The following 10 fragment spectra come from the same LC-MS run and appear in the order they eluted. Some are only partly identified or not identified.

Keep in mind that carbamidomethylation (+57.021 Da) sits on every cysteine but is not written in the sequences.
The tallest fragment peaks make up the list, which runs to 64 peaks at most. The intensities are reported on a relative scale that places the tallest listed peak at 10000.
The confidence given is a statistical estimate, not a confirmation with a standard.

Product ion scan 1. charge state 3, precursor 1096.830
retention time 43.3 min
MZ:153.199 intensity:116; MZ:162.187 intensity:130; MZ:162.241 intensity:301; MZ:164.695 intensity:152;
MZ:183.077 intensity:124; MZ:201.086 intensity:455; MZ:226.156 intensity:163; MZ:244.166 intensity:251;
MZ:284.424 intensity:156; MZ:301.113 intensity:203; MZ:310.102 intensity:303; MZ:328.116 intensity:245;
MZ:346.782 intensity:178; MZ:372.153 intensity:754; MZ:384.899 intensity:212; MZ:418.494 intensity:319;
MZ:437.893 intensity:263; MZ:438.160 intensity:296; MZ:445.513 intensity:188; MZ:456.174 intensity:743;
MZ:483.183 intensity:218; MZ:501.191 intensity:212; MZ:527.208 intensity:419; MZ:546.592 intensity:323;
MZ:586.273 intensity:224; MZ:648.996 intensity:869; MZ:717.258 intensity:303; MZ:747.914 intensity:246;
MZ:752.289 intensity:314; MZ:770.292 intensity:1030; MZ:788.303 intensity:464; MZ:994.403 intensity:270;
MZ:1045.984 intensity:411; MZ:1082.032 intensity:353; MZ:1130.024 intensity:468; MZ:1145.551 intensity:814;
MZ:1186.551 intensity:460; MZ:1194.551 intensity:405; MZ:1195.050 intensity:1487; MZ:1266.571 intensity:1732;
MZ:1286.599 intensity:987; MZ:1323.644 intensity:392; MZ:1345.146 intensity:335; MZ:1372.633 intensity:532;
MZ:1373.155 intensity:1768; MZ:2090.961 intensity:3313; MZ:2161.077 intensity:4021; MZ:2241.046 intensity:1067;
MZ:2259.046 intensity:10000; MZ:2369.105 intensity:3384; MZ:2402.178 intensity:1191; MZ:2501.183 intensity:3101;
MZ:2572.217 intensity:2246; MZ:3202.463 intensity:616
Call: ESEAGAGDAIEPAPAAEGEAAKPEGEATKET[+79.9663]PK
Est. probability: 75%
Not ruled out: ESEAGAGDAIEPAPAAEGEAAKPEGEAT[+79.9663]KETPK (confidence 15%)
Ion assignments under the best match: 183.077 is int(EA-18), 201.086 is int(EA), 226.156 is y_2-18, 244.166 is y_2, 301.113 is int(GAGD), 328.116 is b_3-18, 456.174 is b_5-18, 527.208 is b_6-18, 717.258 is b_8, 770.292 is b_9-18, 788.303 is b_9, 1045.984 is y_20(2+), 1130.024 is y_22(2+), 1145.551 is y_23-98(2+), 1194.551 is y_23(2+), 1266.571 is y_11, 1286.599 is y_25(2+), 1323.644 is y_27-98(2+), 1372.633 is y_27(2+), 2090.961 is y_20, 2161.077 is y_22-98, 2241.046 is y_22-18, 2259.046 is y_22, 2501.183 is y_24, 2572.217 is y_25

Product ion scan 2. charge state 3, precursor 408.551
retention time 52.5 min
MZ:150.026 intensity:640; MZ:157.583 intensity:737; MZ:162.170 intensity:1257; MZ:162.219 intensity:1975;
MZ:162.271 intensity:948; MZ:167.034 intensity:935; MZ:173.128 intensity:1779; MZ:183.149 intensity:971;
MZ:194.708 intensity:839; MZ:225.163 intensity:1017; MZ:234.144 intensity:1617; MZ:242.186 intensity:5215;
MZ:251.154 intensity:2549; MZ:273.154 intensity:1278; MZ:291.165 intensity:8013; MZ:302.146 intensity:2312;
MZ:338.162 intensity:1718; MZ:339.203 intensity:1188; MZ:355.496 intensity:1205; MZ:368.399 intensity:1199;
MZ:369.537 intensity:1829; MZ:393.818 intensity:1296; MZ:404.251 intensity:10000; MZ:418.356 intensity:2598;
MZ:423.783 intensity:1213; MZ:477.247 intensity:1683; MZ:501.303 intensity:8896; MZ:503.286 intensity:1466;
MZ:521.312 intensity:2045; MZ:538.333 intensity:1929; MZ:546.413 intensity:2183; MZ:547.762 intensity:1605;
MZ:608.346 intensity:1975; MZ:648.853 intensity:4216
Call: KLS[+79.9663]LNSPIGSK
Est. probability: 60%
Not ruled out: KLSLNS[+79.9663]PIGSK (confidence 40%)
Ion assignments under the best match: 225.163 is b_2-17, 234.144 is y_2, 242.186 is b_2, 251.154 is y_5(2+), 273.154 is y_3-18, 291.165 is y_3, 404.251 is y_4, 501.303 is y_5, 538.333 is b_5-98

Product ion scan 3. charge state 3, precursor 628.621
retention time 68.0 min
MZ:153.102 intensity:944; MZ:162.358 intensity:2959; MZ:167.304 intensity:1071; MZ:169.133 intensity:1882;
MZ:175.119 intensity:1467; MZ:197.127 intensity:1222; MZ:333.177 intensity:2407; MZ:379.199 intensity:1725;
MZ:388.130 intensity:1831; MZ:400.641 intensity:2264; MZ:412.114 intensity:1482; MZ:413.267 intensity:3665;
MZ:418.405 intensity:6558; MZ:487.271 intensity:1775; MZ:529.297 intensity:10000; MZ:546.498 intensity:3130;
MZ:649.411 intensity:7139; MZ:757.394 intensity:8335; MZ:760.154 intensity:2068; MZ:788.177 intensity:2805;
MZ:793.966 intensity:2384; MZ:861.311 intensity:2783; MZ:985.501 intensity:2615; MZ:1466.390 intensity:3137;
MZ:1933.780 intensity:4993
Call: DCNCLHVVEPMPVEGK
Est. probability: 90%
Ion assignments: 333.177 is y_3, 379.199 is y_7(2+), 400.641 is b_6(2+), 529.297 is y_5, 757.394 is y_7, 985.501 is y_9

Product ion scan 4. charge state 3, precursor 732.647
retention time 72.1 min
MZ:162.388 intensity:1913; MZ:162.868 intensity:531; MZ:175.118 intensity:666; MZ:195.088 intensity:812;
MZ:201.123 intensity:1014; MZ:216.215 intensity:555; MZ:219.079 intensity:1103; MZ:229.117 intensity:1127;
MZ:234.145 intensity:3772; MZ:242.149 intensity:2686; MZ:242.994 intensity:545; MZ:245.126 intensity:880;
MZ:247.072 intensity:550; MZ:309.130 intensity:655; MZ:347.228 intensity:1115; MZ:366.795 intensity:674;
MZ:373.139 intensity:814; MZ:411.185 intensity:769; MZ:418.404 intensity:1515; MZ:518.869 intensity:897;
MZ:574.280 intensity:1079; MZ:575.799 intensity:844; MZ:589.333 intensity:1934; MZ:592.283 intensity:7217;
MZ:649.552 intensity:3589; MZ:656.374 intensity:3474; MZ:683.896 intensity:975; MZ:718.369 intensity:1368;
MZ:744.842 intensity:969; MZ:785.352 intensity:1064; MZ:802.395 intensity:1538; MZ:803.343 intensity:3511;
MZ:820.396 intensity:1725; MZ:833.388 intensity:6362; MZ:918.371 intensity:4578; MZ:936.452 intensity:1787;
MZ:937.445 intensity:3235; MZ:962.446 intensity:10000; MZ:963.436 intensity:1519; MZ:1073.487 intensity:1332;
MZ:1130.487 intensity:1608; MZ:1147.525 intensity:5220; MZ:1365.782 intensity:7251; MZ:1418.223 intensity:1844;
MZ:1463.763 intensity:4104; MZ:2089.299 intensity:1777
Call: GHNTS[+79.9663]IIDMGQEDENQLSK
Est. probability: 65%
Not ruled out: GHNT[+79.9663]SIIDMGQEDENQLSK (confidence 30%)
Ion assignments under the best match: 195.088 is b_2, 201.123 is int(LS), 219.079 is int(DM-28), 229.117 is int(ID), 234.145 is y_2, 242.149 is int(QL), 247.072 is int(DM), 309.130 is b_3, 347.228 is y_3, 589.333 is y_5, 592.283 is b_6-98, 718.369 is y_6, 744.842 is y_13-18(2+), 803.343 is b_7, 820.396 is b_8-98, 833.388 is y_7, 918.371 is b_8, 962.446 is y_8, 1073.487 is y_9-17, 1130.487 is y_10-17, 1147.525 is y_10

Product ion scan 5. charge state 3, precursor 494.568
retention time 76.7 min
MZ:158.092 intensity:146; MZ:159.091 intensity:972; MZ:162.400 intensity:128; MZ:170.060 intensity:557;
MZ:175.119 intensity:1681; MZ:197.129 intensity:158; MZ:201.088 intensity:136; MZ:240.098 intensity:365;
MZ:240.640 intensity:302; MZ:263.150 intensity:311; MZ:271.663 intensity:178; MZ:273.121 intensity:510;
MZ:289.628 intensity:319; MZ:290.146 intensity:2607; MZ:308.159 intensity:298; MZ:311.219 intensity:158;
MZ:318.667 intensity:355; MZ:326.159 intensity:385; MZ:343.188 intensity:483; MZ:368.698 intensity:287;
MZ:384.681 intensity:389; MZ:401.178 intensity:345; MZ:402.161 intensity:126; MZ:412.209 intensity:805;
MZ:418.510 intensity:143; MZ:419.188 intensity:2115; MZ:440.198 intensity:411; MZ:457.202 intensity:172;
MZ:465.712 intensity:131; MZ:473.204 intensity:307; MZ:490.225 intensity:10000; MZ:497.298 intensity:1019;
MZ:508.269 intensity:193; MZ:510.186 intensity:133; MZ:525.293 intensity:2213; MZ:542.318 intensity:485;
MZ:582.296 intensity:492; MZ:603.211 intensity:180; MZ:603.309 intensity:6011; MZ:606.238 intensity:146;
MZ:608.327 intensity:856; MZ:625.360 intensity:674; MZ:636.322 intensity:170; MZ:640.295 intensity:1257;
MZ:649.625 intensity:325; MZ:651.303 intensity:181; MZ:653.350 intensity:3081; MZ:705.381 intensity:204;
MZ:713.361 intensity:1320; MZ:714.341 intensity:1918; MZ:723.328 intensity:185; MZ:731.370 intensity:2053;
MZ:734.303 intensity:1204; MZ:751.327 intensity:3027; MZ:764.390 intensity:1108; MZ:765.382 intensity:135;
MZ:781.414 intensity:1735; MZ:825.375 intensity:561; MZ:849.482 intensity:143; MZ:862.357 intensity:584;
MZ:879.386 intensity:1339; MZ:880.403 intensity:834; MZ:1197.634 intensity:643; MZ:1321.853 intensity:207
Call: WRS[+79.9663]LQQLAEDR
Est. probability: 99%
Ion assignments: 158.092 is y_1-17, 159.091 is immonium W, 175.119 is y_1, 201.088 is int(AE), 263.150 is b_4-98(2+), 273.121 is y_2-17, 290.146 is y_2, 326.159 is b_2-17, 343.188 is b_2, 401.178 is y_3-18, 402.161 is y_3-17, 412.209 is b_3-98, 419.188 is y_3, 440.198 is b_6(2+), 473.204 is y_4-17, 490.225 is y_4, 510.186 is b_3, 525.293 is b_4-98, 603.309 is y_5, 606.238 is b_4-17, 653.350 is b_5-98, 713.361 is y_6-18, 714.341 is y_6-17, 731.370 is y_6, 734.303 is b_5-17, 751.327 is b_5, 781.414 is b_6-98, 862.357 is b_6-17, 879.386 is b_6, 1197.634 is y_10-98

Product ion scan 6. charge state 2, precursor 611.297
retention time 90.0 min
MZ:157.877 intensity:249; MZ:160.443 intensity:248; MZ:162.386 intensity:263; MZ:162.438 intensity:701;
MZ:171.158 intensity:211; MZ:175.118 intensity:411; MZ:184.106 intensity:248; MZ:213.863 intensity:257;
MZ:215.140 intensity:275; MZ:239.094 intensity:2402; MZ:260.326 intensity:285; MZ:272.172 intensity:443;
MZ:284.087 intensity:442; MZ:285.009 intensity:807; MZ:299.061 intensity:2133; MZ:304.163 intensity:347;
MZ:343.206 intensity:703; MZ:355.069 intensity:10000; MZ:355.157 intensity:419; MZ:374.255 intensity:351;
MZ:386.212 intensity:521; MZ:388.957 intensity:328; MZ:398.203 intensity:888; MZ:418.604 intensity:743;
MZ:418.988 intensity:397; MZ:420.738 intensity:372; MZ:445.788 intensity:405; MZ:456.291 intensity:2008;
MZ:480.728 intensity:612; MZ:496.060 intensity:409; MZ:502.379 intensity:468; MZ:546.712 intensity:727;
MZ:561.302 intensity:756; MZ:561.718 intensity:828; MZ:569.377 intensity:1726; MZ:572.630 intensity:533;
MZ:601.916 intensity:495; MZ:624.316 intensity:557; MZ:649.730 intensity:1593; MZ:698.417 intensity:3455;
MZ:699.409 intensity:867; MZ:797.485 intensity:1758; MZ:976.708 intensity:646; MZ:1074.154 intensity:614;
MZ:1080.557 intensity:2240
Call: AS[+79.9663]ADVELLAPR
Est. probability: 99%
Ion assignments: 175.118 is y_1, 272.172 is y_2, 343.206 is y_3, 456.291 is y_4, 569.377 is y_5, 698.417 is y_6, 797.485 is y_7

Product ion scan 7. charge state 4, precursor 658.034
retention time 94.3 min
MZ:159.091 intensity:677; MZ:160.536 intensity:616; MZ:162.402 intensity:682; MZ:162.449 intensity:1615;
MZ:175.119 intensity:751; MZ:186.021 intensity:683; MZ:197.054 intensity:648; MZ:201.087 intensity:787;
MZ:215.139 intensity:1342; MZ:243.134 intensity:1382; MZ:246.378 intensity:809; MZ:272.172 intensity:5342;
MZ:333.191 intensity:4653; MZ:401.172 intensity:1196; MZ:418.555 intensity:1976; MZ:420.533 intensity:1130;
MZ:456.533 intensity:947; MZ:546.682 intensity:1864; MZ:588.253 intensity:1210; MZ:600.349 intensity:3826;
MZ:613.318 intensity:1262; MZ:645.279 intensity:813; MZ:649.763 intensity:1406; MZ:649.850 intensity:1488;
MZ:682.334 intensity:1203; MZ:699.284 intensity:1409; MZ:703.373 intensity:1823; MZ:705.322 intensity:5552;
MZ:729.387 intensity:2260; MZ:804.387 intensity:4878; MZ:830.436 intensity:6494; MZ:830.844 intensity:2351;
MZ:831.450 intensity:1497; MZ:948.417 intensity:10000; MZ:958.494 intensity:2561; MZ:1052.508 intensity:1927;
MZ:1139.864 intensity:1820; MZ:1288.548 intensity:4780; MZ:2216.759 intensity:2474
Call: RRTS[+79.9663]GYFPENCETFVAEGDWK
Est. probability: 35%
Not ruled out: RRTSGY[+79.9663]FPENCETFVAEGDWK (confidence 35%); RRT[+79.9663]SGYFPENCETFVAEGDWK (confidence 15%)
Ion assignments under the best match: 159.091 is immonium W, 201.087 is int(AE), 333.191 is y_2, 401.172 is b_6(2+), 703.373 is b_6-98, 705.322 is y_6, 804.387 is y_7, 830.844 is b_13-18(2+), 948.417 is b_7, 1052.508 is y_9, 1288.548 is b_10
Likely co-fragmented peptide: LEEQLLSAEGATENTLPR, charge 3, m/z 657.67; its peaks: 175.119 is y_1, 243.134 is b_2, 272.172 is y_2, 600.349 is y_5, 613.318 is b_5, 729.387 is y_6, 830.436 is y_7, 958.494 is y_9

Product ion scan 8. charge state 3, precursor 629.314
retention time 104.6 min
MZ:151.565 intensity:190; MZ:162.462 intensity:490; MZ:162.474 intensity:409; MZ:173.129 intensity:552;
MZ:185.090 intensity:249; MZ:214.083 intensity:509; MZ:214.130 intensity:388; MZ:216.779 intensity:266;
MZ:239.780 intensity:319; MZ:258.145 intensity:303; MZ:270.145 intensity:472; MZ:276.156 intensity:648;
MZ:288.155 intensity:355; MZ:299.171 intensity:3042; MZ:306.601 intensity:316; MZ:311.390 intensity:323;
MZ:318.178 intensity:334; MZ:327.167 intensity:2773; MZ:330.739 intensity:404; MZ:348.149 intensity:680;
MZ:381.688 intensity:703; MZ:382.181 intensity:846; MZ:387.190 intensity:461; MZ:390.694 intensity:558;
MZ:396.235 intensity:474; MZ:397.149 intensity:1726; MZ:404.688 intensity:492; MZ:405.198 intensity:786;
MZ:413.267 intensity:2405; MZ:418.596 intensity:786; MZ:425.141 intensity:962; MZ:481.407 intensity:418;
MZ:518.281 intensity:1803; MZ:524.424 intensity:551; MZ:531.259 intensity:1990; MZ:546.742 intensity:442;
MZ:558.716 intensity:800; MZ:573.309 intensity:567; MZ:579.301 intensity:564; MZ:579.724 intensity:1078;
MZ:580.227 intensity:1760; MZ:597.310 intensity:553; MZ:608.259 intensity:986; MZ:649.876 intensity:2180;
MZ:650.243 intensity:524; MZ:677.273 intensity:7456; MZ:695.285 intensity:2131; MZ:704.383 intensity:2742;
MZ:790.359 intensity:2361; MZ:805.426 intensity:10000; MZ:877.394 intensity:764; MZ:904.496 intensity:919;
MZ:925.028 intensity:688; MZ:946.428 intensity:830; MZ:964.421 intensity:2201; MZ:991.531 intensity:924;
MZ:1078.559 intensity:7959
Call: RGS[+79.9663]INSISSVTSVLEEK
Est. probability: 99%
Ion assignments: 214.130 is b_2, 258.145 is y_2-18, 270.145 is int(SIS-18), 276.156 is y_2, 288.155 is int(SIS), 348.149 is b_6(2+), 387.190 is y_3-18, 396.235 is b_4-98, 404.688 is b_7(2+), 405.198 is y_3, 518.281 is y_4, 597.310 is b_6-98, 608.259 is b_5, 677.273 is b_6-18, 695.285 is b_6, 704.383 is y_6, 790.359 is b_7-18, 805.426 is y_7, 877.394 is b_8-18, 904.496 is y_8, 964.421 is b_9-18, 991.531 is y_9, 1078.559 is y_10

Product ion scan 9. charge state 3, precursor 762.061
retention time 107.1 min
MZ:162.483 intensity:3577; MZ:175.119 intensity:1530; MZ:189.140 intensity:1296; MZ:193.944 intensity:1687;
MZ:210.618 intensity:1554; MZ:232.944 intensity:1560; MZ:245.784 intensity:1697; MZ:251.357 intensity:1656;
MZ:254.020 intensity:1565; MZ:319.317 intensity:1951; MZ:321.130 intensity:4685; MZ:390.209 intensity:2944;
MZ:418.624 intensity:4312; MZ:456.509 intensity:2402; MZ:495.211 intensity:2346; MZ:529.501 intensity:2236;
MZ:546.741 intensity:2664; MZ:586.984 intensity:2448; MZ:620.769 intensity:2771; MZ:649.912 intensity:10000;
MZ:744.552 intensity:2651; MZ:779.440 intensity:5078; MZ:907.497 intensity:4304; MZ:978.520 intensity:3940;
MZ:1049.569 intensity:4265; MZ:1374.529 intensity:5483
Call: KVTITGS[+79.9663]PAATQAAQYLISQR
Est. probability: 70%
Not ruled out: KVTIT[+79.9663]GSPAATQAAQYLISQR (confidence 5%); KVT[+79.9663]ITGSPAATQAAQYLISQR (confidence 5%); KVTITGSPAAT[+79.9663]QAAQYLISQR (confidence 5%)
Ion assignments under the best match: 175.119 is y_1, 390.209 is y_3, 779.440 is y_6, 907.497 is y_7, 1049.569 is y_9

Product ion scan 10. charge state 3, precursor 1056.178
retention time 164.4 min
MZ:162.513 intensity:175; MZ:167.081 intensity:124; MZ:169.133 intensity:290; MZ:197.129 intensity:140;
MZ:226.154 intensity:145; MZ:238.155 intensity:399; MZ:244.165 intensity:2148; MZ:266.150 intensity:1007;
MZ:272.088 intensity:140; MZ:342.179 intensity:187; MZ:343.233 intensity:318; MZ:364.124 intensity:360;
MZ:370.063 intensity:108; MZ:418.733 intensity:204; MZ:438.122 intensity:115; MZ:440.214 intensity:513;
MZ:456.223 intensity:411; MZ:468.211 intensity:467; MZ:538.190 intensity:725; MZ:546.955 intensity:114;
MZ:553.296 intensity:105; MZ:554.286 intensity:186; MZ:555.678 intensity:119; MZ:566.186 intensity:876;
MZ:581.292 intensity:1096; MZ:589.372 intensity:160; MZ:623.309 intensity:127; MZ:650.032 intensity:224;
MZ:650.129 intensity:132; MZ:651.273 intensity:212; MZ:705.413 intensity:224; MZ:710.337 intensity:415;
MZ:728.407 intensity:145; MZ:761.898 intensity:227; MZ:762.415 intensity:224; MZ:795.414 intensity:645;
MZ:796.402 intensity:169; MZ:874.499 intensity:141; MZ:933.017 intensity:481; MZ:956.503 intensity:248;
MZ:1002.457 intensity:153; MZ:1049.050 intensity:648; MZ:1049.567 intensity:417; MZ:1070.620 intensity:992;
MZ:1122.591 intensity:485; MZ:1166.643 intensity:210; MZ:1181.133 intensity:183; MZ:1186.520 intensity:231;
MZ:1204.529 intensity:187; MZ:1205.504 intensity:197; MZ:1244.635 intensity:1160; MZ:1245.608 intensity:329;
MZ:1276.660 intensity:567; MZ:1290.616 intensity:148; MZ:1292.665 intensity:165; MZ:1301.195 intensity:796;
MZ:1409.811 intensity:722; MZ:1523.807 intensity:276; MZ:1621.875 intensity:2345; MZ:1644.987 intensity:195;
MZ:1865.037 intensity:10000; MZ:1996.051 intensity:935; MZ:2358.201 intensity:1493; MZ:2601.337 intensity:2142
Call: SDS[+79.9663]PVIEDFTMPPFNPNKPVGLDFVVPK
Est. probability: 75%
Not ruled out: S[+79.9663]DSPVIEDFTMPPFNPNKPVGLDFVVPK (confidence 25%)
Ion assignments under the best match: 169.133 is int(PV-28), 197.129 is int(PV), 226.154 is y_2-18, 244.165 is y_2, 272.088 is b_3-98, 342.179 is int(PPF), 343.233 is y_3, 364.124 is int(S[+79.9663]PV), 370.063 is b_3, 456.223 is int(PPFN), 468.211 is b_5-98, 538.190 is a_5, 566.186 is b_5, 581.292 is b_6-98, 589.372 is y_5, 705.413 is y_13(2+), 710.337 is b_7-98, 874.499 is y_8, 933.017 is y_17(2+), 1049.050 is y_19(2+), 1070.620 is y_10, 1122.591 is y_20(2+), 1204.529 is b_11-98, 1244.635 is y_22(2+), 1292.665 is y_23-17(2+), 1409.811 is y_13, 1865.037 is y_17, 1996.051 is y_18, 2601.337 is y_23

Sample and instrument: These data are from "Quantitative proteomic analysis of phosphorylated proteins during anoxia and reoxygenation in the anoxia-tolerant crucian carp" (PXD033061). The sample was taken from Carassius carassius. Experimental condition: material: brain; extract: phosphopeptides (TiO2 enrichment). Enzyme used for proteolysis: trypsin. Acquisition instrument: Q Exactive.